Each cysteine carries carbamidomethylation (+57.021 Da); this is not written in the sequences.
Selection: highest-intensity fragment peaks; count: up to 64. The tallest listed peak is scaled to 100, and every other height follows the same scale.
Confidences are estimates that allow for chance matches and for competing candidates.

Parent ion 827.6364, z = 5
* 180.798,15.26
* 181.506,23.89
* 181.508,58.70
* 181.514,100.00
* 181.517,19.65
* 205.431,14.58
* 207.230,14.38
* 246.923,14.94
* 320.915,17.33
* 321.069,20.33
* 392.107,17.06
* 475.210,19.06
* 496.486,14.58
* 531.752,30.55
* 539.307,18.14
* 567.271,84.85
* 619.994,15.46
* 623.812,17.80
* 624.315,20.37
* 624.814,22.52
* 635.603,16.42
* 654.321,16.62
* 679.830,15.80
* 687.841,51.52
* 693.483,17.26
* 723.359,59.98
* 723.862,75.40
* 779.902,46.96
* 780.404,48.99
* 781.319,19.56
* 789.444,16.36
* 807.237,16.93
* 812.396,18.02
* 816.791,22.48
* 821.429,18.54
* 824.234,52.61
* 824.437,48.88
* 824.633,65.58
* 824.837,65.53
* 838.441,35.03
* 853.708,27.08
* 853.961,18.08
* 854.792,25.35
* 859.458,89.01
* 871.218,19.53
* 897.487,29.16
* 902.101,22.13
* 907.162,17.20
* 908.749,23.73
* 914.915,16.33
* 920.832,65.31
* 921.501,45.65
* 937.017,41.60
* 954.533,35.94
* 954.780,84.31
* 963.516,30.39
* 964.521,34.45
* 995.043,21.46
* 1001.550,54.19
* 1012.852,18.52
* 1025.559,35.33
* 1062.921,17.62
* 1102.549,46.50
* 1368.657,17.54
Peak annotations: y(6) (654.321) | y(8) (838.441) | y(10) (1102.549) | y(24)^3+ (859.458) | y(26)^3+ (920.832) | y(27)^3+ (963.516) | b(2) (321.069) | b(3) (392.107) | b(8)^2+ (475.210) | b(9)^2+ (531.752) | b(10)^2+ (567.271) | b(11)^2+ (623.812) | b(12)^2+ (687.841) | b(13)^2+ (723.359) | b(14)^2+ (779.902) | y(12)-18 (1368.657) | precursor-17^5+ (824.234) | b(11)^2+ isotope (624.315) | b(11)^2+ 2nd isotope (624.814) | b(13)^2+ isotope (723.862) | b(14)^2+ isotope (780.404) | precursor-17^5+ isotope (824.437) | precursor-17^5+ 2nd isotope (824.633) | precursor-17^5+ 3rd isotope (824.837)
Plausible peptides:
* CCALLHGHLALQALPALRVPDLSGALFHTYLAYSTGAR (90%)
Elemental formula: C186H293N53O50S2
Error: +0.0 ppm
Matched intensity: 49%
Order taken from the database: L4-H8, P15-H28, T29-Y30, L31-A32, Y33-R38

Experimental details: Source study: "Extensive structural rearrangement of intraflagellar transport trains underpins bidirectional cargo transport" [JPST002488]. Derived from Chlamydomonas reinhardtii. Sample details: strain: CC-4422 (dhc1b-3, mt+); genotype: dhc1b-3 temperature-sensitive dynein-2 heavy chain mutant; material: cilia; treatment: 34 °C for 10 hours, in situ DSSO cross-linking; medium: Tris-acetate-phosphate (TAP); extract: DSSO cross-linked peptides, size exclusion chromatography fraction; fraction: SEC A4. Digested with trypsin. MS/MS acquired on Orbitrap Eclipse.